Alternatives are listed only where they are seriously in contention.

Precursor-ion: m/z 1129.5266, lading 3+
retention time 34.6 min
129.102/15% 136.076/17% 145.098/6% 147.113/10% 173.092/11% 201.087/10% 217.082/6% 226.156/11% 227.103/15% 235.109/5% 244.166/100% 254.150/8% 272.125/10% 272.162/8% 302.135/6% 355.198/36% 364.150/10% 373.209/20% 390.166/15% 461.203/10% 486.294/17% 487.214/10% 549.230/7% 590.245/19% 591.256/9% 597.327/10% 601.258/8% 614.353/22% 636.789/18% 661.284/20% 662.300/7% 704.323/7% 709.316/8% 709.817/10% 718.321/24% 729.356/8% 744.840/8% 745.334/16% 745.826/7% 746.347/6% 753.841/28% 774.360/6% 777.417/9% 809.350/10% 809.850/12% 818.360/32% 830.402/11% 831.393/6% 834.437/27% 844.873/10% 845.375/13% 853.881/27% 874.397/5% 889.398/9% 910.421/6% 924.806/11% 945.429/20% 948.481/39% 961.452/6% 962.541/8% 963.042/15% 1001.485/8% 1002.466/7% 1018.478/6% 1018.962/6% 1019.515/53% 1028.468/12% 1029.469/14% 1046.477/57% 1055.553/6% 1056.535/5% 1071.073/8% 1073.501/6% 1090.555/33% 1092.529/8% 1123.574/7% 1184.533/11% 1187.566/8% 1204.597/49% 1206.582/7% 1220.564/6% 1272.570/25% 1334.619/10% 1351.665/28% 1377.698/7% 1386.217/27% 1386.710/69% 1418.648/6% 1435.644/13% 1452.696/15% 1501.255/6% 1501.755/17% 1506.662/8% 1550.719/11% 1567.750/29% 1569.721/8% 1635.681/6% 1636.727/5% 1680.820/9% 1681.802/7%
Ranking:
1) TAENANKTDTPEYAEAIDTFNAANGYQLEPK | 0.99
PTMs: none
Elemental formula: C146H220N38O55
Theoretical neutral mass: 3385.5586 Da
Precursor error: -0.2 ppm
Intensity explained: 75%
Bonds covered: 26 of 30
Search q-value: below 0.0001
Protein: ABC transporter related (Amuc_0996, B2UQT9)
Position in protein: 101-131
Order not fixed by the main ion series: T1-A2, N4-A5, P11-E12, D18-T19
Peaks accounted for: 129.102 = y1-H2O, 136.076 = Y immonium, 145.098 = a2, 147.113 = y1, 173.092 = b2, 201.087 = internal-AE, 217.082 = internal-TD, 226.156 = y2-H2O, 227.103 = internal-PE, 235.109 = internal-YA, 244.166 = y2, 272.125 = internal-AEA, 302.135 = b3, 355.198 = y3-H2O, 364.150 = internal-EYA, 373.209 = y3, 390.166 = internal-PEY, 461.203 = internal-PEYA, 486.294 = y4, 487.214 = b5, 590.245 = internal-PEYAE, 597.327 = y5-NH3, 601.258 = b6, 614.353 = y5, 636.789 = b12++, 661.284 = internal-PEYAEA, 709.316 = b13-H2O++, 709.817 = b13-H2O++ 13C, 718.321 = b13++, 729.356 = b7, 744.840 = b14-H2O++, 745.334 = b14-NH3++, 753.841 = b14++, 777.417 = y6, 809.350 = b15-H2O++, 809.850 = b15-NH3++, 818.360 = b15++, 830.402 = b8, 834.437 = y7, 844.873 = b16-H2O++, 845.375 = b16-NH3++, 853.881 = b16++, 910.421 = b17++, 945.429 = b9, 948.481 = y8, 1018.478 = a10, 1019.515 = y9, 1028.468 = b10-H2O, 1029.469 = b10-H2O 13C, 1046.477 = b10, 1090.555 = y10, 1184.533 = b22++, 1187.566 = y11-NH3, 1204.597 = y11, 1272.570 = b12, 1351.665 = y12, 1435.644 = b13, 1506.662 = b14, 1550.719 = y14-NH3, 1567.750 = y14, 1680.820 = y15

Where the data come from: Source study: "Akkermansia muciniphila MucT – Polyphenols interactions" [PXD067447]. Taxon: Akkermansia muciniphila ATCC BAA-835. The enzyme used for digestion was trypsin. Spectra were recorded on Orbitrap Exploris 480 using HCD fragmentation.